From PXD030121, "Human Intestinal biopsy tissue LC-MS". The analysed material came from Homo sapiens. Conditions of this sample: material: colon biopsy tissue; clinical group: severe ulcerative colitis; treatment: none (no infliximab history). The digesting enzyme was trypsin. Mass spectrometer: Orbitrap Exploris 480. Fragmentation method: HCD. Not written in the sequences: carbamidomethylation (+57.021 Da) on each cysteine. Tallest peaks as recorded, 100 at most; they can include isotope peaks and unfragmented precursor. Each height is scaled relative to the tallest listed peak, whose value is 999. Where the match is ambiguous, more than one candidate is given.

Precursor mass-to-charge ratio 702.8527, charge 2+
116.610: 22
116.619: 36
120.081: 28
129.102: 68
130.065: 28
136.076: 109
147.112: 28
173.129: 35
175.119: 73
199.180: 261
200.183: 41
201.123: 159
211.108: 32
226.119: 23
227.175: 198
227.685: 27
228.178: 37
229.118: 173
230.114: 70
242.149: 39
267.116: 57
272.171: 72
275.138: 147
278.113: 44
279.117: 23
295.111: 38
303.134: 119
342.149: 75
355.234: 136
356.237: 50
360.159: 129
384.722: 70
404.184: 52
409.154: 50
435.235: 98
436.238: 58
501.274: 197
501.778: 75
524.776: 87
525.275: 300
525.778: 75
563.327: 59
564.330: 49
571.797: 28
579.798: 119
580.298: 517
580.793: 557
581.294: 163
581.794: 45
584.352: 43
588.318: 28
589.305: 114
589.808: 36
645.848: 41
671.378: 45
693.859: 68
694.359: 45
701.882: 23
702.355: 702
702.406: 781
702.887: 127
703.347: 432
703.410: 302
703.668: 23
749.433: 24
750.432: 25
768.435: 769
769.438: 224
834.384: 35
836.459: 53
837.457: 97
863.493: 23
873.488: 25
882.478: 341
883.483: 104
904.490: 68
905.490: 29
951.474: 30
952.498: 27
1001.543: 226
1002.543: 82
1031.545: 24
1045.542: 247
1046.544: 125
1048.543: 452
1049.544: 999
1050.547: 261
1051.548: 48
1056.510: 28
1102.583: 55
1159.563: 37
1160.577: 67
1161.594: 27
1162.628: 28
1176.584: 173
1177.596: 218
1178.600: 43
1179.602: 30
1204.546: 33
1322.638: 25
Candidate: EVMYNPSAQLPR, firm
Modified residues: none; Calculated monoisotopic mass: 1403.6867 Da; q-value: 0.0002; Organism: Homo sapiens; Observed mass: 1403.691 Da; Residues the ladder does not order: E1-V2, A8-L10
Peak identities: 136.076 Y immonium; 175.119 y1; 201.123 a2; 211.108 b2-H2O; 229.118 b2; 272.171 y2; 342.149 b3-H2O; 360.159 b3; 384.722 y7++; 409.154 internal-MYN; 584.352 y5; 671.378 y6; 750.432 y7-H2O; 768.435 y7; 769.438 y7 13C; 882.478 y8; 883.483 y8 13C; 1045.542 y9; 1046.544 y9 13C; 1159.563 y10-NH3; 1176.584 y10; 1177.596 y10 13C; 1178.600 y10 13C2; 1179.602 y10 13C3